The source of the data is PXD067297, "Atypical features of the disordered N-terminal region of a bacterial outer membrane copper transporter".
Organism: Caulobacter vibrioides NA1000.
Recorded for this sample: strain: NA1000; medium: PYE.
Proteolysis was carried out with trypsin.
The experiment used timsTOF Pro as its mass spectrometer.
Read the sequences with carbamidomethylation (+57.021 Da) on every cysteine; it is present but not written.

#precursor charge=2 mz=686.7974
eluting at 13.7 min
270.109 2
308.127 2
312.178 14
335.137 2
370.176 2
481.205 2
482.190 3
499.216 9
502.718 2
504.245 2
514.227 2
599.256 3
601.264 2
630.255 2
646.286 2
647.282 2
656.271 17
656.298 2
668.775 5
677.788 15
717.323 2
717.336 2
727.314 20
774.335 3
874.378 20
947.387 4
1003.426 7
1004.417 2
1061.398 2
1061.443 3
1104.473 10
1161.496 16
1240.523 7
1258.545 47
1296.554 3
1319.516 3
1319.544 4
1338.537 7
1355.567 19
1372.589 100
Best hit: NPGTEFAGGDDHR
Match confidence: very high
Chemical formula: C56H81N19O22
Calculated monoisotopic mass: 1371.5804 Da
Precursor error: -0.1 ppm
Bonds covered: 9 of 12
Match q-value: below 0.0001
Protein: Uncharacterized protein (CCNA_01520, A0A0H3C9L7)
Protein positions: 13-25
Observed mass: 1371.580 Da
Order not fixed by the main ion series: G9-D11, H12-R13
Annotation: 312.178 [y2], 370.176 [b4], 481.205 [b5-H2O], 482.190 [b5-NH3], 499.216 [b5], 599.256 [y5], 646.286 [b6], 656.271 [y6], 677.788 [p-H2O++], 717.323 [b7], 727.314 [y7], 774.335 [b8], 874.378 [y8], 1003.426 [y9], 1104.473 [y10], 1161.496 [y11], 1240.523 [y12-H2O], 1258.545 [y12], 1372.589 [p]